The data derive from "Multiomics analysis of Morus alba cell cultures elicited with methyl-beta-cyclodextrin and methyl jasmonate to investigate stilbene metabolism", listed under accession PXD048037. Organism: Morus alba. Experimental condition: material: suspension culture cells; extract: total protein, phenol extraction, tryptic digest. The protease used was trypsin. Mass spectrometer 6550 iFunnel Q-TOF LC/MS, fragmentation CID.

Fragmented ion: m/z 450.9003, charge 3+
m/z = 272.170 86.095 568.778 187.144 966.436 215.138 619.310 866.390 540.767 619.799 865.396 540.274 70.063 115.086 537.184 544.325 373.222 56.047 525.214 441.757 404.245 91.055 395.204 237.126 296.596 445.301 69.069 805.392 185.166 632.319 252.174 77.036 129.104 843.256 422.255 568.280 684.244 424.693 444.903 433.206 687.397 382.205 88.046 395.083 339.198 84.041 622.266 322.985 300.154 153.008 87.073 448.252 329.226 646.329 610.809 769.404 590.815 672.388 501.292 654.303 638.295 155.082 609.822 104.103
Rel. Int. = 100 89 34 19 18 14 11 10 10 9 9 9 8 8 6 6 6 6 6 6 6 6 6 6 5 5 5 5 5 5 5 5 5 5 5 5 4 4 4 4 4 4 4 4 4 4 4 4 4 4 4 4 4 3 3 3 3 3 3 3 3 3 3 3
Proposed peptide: ITYEEISKDPR
Estimated confidence: uncertain, 55%
Lower-ranked matches: anything else - uncertain, 45%
Matched peaks: 70.063 -> imm(P), 86.095 -> imm(L/I), 187.144 -> a2, 215.138 -> b2, 272.170 -> y2, 444.903 -> p-H2O³⁺, 540.274 -> b9²⁺, 568.778 -> y9²⁺, 619.310 -> y10²⁺